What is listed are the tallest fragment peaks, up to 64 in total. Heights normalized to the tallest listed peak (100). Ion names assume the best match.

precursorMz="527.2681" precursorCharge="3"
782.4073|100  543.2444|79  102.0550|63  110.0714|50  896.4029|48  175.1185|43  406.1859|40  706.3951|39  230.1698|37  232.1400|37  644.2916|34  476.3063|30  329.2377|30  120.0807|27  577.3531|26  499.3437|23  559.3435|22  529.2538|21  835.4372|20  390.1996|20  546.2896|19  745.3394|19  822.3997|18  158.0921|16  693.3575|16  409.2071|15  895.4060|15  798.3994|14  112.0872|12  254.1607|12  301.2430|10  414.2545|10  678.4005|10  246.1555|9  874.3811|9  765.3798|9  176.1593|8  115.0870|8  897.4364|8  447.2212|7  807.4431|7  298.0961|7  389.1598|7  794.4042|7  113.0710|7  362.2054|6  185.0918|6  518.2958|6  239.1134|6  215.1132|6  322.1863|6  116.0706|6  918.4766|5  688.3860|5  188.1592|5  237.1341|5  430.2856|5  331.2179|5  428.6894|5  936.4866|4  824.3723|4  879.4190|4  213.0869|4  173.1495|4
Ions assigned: 175.1185: y1; 246.1555: y2; 406.1859: y3; 543.2444: y4; 644.2916: y5; 745.3394: y6; 874.3811: y7; 329.2377: b1; 476.3063: b2; 577.3531: b3; 706.3951: b4; 835.4372: b5; 936.4866: b6; 158.0921: y1-NH3; 389.1598: y3-NH3; 428.6894: y7-H2O++; 559.3435: b3-H2O; 688.3860: b4-H2O; 918.4766: b6-H2O; 301.2430: a1; 678.4005: a4; 807.4431: a5; 239.1134: TH internal; 298.0961: HC(cam) internal; 102.0550: imm(E); 110.0714: imm(H); 112.0872: imm(R-NH3); 120.0807: imm(F); 230.1698: tag ion
Candidate peptides:
1. (tmt)-VFTEETTHC(cam)AR - 0.90
Modified residues: a TMT 6/10/11-plex tag on the N-terminus and carbamidomethylation on C9
Formula: C64[13C]4H107N18[15N]O22S
Calculated mass: 1578.7663 Da
Matched intensity: 58%
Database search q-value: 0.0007
Organism: Nematostella vectensis
Neutral mass: 1578.782 Da
Order not shown by the fragments: none

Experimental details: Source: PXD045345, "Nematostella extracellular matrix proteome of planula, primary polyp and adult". Material from Nematostella vectensis was analysed. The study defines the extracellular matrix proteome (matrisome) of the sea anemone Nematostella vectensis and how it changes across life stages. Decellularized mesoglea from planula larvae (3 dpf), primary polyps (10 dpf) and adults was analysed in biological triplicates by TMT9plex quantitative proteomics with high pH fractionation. Sample details: material: decellularized mesoglea (extracellular matrix). Protein cleavage by trypsin. Spectrometer: Q Exactive.